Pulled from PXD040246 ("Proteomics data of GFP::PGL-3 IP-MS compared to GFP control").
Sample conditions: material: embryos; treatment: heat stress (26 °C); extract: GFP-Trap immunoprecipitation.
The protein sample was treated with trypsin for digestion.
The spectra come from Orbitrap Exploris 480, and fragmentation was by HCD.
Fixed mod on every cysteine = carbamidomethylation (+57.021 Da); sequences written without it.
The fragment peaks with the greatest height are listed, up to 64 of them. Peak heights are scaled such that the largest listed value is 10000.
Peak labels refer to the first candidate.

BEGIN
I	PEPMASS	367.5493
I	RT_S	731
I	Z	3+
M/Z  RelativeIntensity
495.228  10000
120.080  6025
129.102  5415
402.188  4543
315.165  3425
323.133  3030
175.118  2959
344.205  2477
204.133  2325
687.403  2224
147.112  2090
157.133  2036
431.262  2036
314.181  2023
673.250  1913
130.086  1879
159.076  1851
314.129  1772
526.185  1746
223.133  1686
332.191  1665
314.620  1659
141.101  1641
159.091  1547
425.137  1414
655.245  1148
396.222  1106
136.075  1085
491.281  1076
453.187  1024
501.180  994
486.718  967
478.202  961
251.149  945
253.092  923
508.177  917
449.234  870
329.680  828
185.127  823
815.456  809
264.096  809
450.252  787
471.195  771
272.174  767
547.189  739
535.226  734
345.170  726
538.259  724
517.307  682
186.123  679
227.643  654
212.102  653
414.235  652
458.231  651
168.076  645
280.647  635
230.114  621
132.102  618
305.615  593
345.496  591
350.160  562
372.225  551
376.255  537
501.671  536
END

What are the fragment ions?
147.112 y1 +K, 376.255 y3 +TK, 491.281 y4 +D, 687.403 y6 +PV, 344.205 y6(2+), 815.456 y8 +GA, 185.127 b2 +LA, 414.235 b5 +TGA, 129.102 y1-H2O, 130.086 y1-NH3, 450.252 y9-NH3(2+), 396.222 b5-H2O, 157.133 a2

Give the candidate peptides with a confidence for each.
LATGAPVDTKK
ID confidence: 99%

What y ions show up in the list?
y1, y3, y4, y6 and y8.